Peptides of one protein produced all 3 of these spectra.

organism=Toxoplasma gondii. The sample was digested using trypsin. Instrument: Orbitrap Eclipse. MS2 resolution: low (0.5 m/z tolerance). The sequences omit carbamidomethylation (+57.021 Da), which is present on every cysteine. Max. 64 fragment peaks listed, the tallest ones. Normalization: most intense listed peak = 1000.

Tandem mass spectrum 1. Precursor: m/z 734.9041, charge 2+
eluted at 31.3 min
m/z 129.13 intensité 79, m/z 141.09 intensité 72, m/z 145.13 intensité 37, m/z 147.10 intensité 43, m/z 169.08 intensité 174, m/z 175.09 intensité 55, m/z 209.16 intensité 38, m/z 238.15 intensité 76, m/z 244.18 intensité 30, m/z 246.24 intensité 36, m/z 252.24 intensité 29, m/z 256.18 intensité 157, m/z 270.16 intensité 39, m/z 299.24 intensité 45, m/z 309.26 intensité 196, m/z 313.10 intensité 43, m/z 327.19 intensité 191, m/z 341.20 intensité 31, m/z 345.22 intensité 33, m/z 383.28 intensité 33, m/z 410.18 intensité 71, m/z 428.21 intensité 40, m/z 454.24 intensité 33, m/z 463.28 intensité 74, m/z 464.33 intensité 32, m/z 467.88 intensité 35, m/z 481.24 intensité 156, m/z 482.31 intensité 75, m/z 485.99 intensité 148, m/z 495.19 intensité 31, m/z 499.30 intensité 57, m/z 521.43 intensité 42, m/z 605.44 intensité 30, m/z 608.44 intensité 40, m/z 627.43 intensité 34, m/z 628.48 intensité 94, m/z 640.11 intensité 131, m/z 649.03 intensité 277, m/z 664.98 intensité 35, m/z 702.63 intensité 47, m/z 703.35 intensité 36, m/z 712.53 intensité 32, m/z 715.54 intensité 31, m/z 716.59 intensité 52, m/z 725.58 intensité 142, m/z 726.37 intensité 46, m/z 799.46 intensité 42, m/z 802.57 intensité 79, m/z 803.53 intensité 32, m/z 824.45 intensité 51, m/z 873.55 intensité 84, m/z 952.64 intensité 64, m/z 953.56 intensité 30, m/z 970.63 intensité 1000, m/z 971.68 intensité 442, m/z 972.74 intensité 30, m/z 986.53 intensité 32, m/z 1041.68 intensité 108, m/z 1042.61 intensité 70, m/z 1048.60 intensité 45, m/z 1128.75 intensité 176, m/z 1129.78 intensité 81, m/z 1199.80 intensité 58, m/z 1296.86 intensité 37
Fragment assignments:
| m/z | ion |
|---|---|
| 147.10 | y1 +K |
| 246.24 | y2 +V |
| 345.22 | y3 +V |
| 628.48 | y6 +PSV |
| 715.54 | y7 +S |
| 802.57 | y8 +S |
| 873.55 | y9 +A |
| 970.63 | y10 +P |
| 485.99 | y10²⁺ |
| 1041.68 | y11 +A |
| 521.43 | y11²⁺ |
| 1128.75 | y12 +S |
| 1199.80 | y13 +A |
| 1296.86 | y14 +P |
| 649.03 | y14²⁺ |
| 270.16 | b3 +ATP |
| 341.20 | b4 +A |
| 428.21 | b5 +S |
| 499.30 | b6 +A |
| 129.13 | y1-H2O |
| 327.19 | y3-H2O |
| 952.64 | y10-H2O |
| 640.11 | y14-H2O²⁺ |
| 252.24 | b3-H2O |
| 410.18 | b5-H2O |
| 481.24 | b6-H2O |
| 145.13 | a2 |
| 803.53 | y8 iso1 |
| 971.68 | y10 iso1 |
| 1042.61 | y11 iso1 |
| 1129.78 | y12 iso1 |
What it could be:
1. ATPASAPASSPSVVVK | 99%

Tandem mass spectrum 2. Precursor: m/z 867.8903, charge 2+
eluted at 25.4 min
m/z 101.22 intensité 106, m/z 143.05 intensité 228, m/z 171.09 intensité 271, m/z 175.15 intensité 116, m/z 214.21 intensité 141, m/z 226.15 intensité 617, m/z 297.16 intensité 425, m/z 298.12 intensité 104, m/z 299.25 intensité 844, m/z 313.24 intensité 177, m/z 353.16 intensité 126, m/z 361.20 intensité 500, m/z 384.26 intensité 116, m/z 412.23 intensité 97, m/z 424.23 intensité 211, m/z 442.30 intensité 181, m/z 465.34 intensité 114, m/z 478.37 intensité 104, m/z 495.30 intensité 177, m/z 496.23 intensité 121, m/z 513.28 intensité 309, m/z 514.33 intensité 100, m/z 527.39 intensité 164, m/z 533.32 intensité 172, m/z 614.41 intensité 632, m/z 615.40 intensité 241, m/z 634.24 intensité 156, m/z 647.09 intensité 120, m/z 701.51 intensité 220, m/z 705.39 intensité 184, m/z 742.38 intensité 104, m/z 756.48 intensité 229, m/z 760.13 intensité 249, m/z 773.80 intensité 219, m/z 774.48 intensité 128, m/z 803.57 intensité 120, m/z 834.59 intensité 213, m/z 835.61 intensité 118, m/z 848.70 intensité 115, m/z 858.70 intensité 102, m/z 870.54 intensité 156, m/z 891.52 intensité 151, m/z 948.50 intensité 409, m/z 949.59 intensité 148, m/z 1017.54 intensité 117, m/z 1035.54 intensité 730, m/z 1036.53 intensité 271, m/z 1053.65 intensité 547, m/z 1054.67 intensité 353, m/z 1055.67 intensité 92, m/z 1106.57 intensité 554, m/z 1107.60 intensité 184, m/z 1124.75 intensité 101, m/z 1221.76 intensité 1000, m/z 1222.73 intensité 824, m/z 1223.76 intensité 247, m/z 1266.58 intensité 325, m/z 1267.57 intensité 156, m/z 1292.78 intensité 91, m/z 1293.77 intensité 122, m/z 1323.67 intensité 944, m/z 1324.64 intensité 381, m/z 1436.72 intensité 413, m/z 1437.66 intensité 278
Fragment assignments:
| m/z | ion |
|---|---|
| 175.15 | y1 +R |
| 361.20 | y3 +GE |
| 533.32 | y5 +GD |
| 705.39 | y7 +AT |
| 834.59 | y8 +E |
| 891.52 | y9 +G |
| 948.50 | y10 +G |
| 1035.54 | y11 +S |
| 1106.57 | y12 +A |
| 1266.58 | y13 +C |
| 1323.67 | y14 +G |
| 1436.72 | y15 +L |
| 171.09 | b2 +AV |
| 299.25 | b3 +Q |
| 412.23 | b4 +L |
| 1017.54 | y11-H2O |
| 384.26 | a4 |
| 634.24 | y6 or y13²⁺ |
| 835.61 | y8 iso1 |
| 949.59 | y10 iso1 |
| 1036.53 | y11 iso1 |
| 1107.60 | y12 iso1 |
| 1267.57 | y13 iso1 |
| 1324.64 | y14 iso1 |
| 1437.66 | y15 iso1 |
What it could be:
1. AVQLGCASGGEATGDGER | 99%

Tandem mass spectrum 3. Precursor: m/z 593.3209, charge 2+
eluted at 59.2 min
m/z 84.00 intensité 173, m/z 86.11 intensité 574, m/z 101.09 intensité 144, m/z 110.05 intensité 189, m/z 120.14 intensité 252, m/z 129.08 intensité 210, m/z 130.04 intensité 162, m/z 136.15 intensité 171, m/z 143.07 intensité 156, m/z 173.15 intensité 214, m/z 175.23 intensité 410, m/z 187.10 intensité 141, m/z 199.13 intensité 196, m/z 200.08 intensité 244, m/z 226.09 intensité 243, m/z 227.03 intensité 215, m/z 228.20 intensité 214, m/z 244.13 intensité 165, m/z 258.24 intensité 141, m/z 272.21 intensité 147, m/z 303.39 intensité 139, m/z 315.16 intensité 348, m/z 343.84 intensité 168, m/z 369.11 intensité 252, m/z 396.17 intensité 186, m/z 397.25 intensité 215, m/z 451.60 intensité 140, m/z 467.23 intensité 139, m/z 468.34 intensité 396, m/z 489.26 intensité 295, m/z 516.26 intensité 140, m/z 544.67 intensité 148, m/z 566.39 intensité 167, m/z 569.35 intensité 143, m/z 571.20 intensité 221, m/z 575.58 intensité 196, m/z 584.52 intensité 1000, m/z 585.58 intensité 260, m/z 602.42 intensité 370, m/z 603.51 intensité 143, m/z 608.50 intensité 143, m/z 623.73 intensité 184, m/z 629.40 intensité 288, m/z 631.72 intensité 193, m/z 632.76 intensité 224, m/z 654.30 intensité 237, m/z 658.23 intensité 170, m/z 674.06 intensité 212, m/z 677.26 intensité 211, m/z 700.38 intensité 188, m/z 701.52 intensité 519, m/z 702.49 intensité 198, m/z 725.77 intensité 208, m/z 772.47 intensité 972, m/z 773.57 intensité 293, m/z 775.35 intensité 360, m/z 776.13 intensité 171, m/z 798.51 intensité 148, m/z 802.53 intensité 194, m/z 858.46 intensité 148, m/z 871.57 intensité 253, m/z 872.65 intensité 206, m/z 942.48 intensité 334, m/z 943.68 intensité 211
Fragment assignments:
| m/z | ion |
|---|---|
| 175.23 | y1 +R |
| 303.39 | y2 +Q |
| 489.26 | y3 +W |
| 602.42 | y4 +I |
| 701.52 | y5 +V |
| 772.47 | y6 +A |
| 871.57 | y7 +V |
| 942.48 | y8 +A |
| 244.13 | b2 +QD |
| 315.16 | b3 +A |
| 226.09 | b2-H2O |
| 396.17 | b4-H2O |
| 397.25 | b4-NH3 |
| 467.23 | b5-H2O |
| 468.34 | b5-NH3 |
| 566.39 | b6-H2O |
| 101.09 | a1 |
| 584.52 | parent-H2O²⁺ |
| 86.11 | Imm-L/I |
| 603.51 | y4 iso1 |
| 702.49 | y5 iso1 |
| 773.57 | y6 iso1 |
| 943.68 | y8 iso1 |
What it could be:
1. QDAVAVIWQR | 99%

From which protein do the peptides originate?
MYND-type domain-containing protein (TGME49_291590, A0A125YZI4).

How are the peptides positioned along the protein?
ATPASAPASSPSVVVK (306-321), QDAVAVIWQR (778-787), AVQLGCASGGEATGDGER (866-883).

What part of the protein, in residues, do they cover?
The sequence coverage is 44 of 1059 residues, equal to 4%.